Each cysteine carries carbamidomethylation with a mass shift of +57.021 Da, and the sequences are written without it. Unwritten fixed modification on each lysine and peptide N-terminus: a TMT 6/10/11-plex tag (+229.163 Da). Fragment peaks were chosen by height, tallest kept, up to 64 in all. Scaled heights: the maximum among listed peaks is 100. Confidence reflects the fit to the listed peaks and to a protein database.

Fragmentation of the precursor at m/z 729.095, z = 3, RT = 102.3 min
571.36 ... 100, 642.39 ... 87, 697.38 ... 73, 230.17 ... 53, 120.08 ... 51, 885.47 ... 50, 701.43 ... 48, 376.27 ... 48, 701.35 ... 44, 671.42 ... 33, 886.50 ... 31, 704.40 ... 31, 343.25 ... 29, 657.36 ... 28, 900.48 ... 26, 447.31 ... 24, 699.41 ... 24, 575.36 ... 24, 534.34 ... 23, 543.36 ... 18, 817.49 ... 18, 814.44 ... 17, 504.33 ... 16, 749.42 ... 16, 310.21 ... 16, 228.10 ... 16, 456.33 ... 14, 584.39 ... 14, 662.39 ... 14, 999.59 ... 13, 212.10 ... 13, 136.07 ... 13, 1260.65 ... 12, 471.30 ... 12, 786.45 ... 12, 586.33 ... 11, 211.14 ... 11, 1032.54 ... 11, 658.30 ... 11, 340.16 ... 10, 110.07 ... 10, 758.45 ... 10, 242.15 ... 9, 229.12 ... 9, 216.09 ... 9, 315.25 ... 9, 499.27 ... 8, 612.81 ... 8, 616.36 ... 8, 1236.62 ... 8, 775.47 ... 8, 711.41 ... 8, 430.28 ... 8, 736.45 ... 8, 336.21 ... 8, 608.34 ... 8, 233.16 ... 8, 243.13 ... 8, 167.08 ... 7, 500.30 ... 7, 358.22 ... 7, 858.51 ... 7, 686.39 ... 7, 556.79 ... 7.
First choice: VTLQSQLQQLLEAQK
Estimated confidence: 0.99
Modifications: only the fixed ones; Explained intensity: 25%; Cleavages seen: 11 of 14; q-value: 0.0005; Protein match: Synphilin-1 (Sncaip, Q99ME3); Protein's organism: Mus musculus; Precursor neutral mass: 2184.263 Da
Fragment ions: {"tag ion": 230.17, "y1": 376.27, "b4": 671.42, "b6": 886.50, "y4": 704.40, "y3": 575.36, "b3": 543.36, "y5": 817.49, "y2": 504.33, "y11-NH3++": 749.42, "b7": 999.59, "b5": 758.45, "b2": 430.28, "a6": 858.51, "y4-H2O": 686.39}

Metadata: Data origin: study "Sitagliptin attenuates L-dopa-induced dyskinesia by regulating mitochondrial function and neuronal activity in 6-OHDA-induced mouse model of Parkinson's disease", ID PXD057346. Species sampled: Mus musculus. Experimental condition: run type: fraction series; material: striatum; mixed conditions: vehicle + L-dopa and sitagliptin + L-dopa; fraction: fraction 01. The digest was prepared with trypsin. Fragmentation: HCD; instrument: Orbitrap Exploris 240.